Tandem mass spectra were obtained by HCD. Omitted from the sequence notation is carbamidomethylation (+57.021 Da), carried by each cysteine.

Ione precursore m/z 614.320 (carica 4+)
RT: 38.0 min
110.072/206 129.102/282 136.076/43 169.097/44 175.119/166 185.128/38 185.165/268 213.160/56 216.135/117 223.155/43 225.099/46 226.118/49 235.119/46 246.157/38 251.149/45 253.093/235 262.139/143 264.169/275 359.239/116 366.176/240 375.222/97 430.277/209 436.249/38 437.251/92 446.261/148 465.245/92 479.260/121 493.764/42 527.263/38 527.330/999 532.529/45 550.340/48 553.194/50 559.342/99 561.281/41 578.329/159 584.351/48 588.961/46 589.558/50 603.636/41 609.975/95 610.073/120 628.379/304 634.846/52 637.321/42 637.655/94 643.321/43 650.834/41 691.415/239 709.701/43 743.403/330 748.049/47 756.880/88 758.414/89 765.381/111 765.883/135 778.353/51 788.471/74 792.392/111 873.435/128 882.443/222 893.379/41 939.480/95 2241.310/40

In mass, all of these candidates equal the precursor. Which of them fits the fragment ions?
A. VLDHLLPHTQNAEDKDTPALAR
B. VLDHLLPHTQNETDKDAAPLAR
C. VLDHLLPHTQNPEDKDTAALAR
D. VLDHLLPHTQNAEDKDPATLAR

A, which is VLDHLLPHTQNAEDKDTPALAR.

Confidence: high, 90%
Labelled peaks:
Imm-H	110.072
internal-PA	169.097
y1	175.119
internal-AL	185.128
a2	185.165
b2	213.160
internal-HL-CO	223.155
internal-DH-CO	225.099
internal-PH	235.119
y2	246.157
internal-HL	251.149
internal-DH	253.093
y5 2+	264.169
y3	359.239
internal-LDH	366.176
y4	430.277
y8 2+	436.249
a4	437.251
b4	465.245
internal-LDHL	479.260
y9 2+	493.764
y5	527.330
y19 4+	532.529
y20 4+	561.281
b5	578.329
y21 4+	589.558
prec-NH3 4+	610.073
y6	628.379
b11 2+	634.846
b17 3+	643.321
y12 2+	650.834
b6	691.415
y19 3+	709.701
y7	743.403
y20 3+	748.049
y14 2+	765.381
y14 2+ isotope	765.883
b7	788.471
b14 2+	792.392
y16-H2O 2+	873.435
y16 2+	882.443